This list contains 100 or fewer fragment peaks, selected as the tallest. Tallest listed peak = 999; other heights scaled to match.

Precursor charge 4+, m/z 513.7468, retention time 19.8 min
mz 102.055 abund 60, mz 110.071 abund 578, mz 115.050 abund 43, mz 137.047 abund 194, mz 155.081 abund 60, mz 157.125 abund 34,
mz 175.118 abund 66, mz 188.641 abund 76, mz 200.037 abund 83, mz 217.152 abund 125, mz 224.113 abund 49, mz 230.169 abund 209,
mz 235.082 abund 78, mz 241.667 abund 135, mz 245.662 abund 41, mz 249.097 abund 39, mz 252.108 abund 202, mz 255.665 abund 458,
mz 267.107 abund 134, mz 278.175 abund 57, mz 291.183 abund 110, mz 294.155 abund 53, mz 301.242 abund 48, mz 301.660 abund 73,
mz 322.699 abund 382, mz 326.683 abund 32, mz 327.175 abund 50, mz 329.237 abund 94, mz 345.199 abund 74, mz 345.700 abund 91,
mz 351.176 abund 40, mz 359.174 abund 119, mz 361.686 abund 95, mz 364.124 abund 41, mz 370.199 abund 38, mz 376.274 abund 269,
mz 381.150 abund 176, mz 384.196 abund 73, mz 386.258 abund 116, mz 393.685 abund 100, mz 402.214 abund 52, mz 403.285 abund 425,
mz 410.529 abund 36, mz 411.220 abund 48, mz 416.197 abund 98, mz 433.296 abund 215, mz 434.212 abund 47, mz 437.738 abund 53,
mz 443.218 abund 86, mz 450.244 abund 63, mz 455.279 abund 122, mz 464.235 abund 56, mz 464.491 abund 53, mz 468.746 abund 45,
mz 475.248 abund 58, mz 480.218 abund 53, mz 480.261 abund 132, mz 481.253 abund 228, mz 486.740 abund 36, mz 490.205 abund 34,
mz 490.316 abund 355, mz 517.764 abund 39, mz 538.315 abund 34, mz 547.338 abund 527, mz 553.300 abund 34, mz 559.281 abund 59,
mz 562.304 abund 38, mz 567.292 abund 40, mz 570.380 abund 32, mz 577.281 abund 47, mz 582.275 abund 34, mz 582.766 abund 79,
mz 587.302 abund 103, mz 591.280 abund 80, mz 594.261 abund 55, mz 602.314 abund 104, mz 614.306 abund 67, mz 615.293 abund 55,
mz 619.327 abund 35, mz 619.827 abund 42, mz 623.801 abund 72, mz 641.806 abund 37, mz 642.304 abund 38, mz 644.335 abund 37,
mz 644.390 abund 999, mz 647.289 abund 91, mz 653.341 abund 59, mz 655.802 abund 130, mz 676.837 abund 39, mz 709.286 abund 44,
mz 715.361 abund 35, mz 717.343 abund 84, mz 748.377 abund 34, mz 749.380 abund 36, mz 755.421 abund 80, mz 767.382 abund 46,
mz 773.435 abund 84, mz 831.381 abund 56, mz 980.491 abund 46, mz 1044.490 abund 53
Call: [+229.1629]-VGS[+79.9663]M[+15.9949]DNVNHEPGGGK[+229.1629]
Confidence: 0.99
Calculated mass: 2050.9549 Da | Mass error: +1.6 ppm | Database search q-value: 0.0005 | Protein: Uncharacterized protein isoform X1 (LOC100001114, A0AC58ISR3) | Order not fixed by the main ion series: S3-M4, V7-H9
Peak annotations: 644.390 (y5), 110.071 (imm H), 547.338 (y4), 322.699 (y5++), 490.316 (y3), 376.274 (y1), 433.296 (y2), 230.169 (cleaved tag), 252.108 (int. NH), 381.150 (int. NHE), 267.107 (int. HE), 655.802 (b10-H3PO4++), 217.152 (y2++), 455.279 (b3-H3PO4), 386.258 (b2), 602.314 (b4-H3PO4), 329.237 (b1), 773.435 (y6), 717.343 (b5-H3PO4), 591.280 (b9-H3PO4++), 755.421 (y6-H2O), 188.641 (y1++), 102.055 (imm E), 155.081 (int. PG), 831.381 (b6-H3PO4), 480.218 (int. VNHE), 1044.490 (b8-H3PO4), 224.113 (int. NH-CO), 301.242 (a1), 115.050 (int. GG), 619.827 (y10++ isotope), 245.662 (y3++), 351.176 (int. VNH), 249.097 (int. HE-H2O), 676.837 (y11++), 562.304 (y9++), 619.327 (y10++), 553.300 (y9-H2O++)

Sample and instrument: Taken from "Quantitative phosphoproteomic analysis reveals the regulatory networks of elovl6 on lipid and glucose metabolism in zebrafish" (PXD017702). Taxon: Danio rerio. Sample details: material: liver; extract: IMAC phosphopeptide enrichment; tmt mix: wild type and elovl6 knockout livers. Digestion was done with trypsin. The fragmentation method was HCD, and the measurements were made on Q Exactive Plus.